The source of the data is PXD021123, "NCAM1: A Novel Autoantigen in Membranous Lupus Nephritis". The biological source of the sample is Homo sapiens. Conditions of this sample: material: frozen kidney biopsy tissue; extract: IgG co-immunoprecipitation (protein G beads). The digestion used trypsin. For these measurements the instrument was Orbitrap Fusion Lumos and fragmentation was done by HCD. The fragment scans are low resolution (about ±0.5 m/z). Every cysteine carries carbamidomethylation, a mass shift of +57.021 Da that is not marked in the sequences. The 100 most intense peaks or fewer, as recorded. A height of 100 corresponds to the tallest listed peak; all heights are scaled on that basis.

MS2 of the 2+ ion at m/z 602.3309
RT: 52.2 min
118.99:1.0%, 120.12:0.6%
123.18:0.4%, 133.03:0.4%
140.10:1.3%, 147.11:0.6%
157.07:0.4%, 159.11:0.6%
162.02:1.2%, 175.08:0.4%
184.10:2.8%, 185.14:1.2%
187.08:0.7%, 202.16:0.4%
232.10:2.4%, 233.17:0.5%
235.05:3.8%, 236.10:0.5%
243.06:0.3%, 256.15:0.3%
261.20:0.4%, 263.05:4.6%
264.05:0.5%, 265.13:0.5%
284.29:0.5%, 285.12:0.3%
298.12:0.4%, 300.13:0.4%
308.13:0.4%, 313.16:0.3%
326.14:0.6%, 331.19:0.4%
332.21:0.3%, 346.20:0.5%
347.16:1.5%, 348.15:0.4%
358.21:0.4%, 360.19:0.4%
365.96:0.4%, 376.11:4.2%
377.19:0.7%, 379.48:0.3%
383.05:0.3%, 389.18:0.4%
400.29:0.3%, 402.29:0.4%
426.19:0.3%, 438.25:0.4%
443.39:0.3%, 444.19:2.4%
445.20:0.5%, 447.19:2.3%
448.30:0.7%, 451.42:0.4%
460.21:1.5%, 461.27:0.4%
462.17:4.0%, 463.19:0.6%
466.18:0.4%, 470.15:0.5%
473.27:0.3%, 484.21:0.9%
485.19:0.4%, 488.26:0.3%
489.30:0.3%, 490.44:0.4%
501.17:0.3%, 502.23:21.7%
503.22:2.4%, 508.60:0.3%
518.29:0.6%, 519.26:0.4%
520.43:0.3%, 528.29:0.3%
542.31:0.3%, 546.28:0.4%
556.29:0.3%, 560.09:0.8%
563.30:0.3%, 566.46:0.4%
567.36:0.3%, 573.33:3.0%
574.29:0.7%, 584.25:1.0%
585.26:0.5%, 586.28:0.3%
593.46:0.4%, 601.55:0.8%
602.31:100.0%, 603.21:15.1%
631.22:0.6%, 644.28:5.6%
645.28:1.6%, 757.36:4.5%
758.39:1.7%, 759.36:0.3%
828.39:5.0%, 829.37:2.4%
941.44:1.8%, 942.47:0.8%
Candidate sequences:
1) MVLTGAAIYHK (confidence 90%)
Calculated monoisotopic mass: 1202.6482 Da
Precursor error: -0.8 ppm
Termini: one end was not made by the enzyme
Assignments: y1 = 147.11 | y3 = 447.19 | y5 = 631.22 | b4 = 445.20 | b5 = 502.23 | b6 = 573.33 | b7 = 644.28 | b8 = 757.36 | b3-18 = 326.14 | b5-18 = 484.21 | y3 13C = 448.30 | b5-18 13C = 485.19 | b5 13C = 503.22 | b6 13C = 574.29 | b7 13C = 645.28 | b8 13C = 758.39